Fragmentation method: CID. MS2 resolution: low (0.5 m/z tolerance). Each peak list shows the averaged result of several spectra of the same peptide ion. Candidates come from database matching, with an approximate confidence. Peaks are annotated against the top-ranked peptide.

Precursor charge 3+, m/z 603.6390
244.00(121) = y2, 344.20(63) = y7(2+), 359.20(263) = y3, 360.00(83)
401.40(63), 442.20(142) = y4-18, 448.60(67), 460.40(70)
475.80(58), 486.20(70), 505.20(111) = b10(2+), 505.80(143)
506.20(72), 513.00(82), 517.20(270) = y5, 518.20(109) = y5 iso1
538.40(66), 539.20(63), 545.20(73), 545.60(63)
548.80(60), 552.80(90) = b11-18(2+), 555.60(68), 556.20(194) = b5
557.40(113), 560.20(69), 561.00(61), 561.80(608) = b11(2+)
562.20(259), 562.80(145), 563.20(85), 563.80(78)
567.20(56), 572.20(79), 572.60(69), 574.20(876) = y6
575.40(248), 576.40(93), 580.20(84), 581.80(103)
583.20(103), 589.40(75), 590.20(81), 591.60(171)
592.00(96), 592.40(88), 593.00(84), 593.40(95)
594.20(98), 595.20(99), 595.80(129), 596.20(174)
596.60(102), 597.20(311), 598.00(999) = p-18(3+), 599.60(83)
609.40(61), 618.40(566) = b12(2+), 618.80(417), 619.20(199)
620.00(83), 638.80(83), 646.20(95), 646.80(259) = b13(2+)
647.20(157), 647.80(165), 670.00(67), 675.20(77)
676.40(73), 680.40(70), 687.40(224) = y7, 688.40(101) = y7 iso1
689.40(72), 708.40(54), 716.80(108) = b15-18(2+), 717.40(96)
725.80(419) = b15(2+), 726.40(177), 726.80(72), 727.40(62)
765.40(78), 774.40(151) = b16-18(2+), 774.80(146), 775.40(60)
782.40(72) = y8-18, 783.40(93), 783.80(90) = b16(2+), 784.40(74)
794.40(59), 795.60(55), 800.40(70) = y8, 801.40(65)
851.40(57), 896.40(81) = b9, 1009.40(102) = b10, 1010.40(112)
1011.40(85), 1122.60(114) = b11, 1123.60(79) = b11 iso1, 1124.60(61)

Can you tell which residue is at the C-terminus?
It is lysine (K).

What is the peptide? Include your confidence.
NPDTQPGGELLLGGTDPK
Est. probability: 99%

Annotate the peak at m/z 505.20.
At m/z 505.20: b10(2+), corresponding to the first 10 residues (NPDTQPGGEL), charge 2+.